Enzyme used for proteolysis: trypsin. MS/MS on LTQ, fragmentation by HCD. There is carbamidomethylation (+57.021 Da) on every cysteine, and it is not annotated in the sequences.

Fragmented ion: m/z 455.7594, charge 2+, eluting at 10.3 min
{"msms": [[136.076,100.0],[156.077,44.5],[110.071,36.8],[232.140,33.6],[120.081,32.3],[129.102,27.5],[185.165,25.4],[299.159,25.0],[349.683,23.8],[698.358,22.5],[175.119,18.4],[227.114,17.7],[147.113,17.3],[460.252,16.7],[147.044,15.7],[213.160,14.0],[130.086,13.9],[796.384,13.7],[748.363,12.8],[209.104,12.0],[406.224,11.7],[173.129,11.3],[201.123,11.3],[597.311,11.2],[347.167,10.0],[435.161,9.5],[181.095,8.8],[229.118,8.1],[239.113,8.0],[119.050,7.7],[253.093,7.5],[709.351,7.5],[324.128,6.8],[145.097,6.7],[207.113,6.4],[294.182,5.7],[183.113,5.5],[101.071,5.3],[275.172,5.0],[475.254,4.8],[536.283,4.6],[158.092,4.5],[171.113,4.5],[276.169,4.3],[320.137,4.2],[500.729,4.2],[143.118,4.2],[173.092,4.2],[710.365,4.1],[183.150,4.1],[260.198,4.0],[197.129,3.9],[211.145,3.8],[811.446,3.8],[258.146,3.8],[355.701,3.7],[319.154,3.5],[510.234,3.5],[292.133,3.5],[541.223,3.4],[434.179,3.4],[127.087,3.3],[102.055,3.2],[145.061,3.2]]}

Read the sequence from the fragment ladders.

A neutral mass of 909.504 Da follows from the precursor at m/z 455.7594 with charge 2+.

Beginning at water plus a proton (19.018), read the y ions from the C-terminus:
y1 175.119: +156.101 = R
y2 232.140: +57.021 = G
y3 347.167: +115.027 = D
y4 460.252: +113.085 = L/I
y5 597.311: +137.059 = H
y6 698.358: +101.047 = T
y7 811.446: +113.088 = L/I
From the end of the y ladder to the whole peptide (MH+): 99.07 = V

Result: VLTHLDGR, 909.503 Da (calculated). Note that the steps do not separate L from I.

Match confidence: very high
Assigned peaks: 175.12 y1+ +R; 232.14 y2+ +G; 347.17 y3+ +D; 460.25 y4+ +L; 597.31 y5+ +H; 299.16 y5++; 698.36 y6+ +T; 349.68 y6++; 811.45 y7+ +L; 406.22 y7++; 213.16 b2+ +VL; 158.09 y1-NH3+; 185.17 a2+; 110.07 immonium H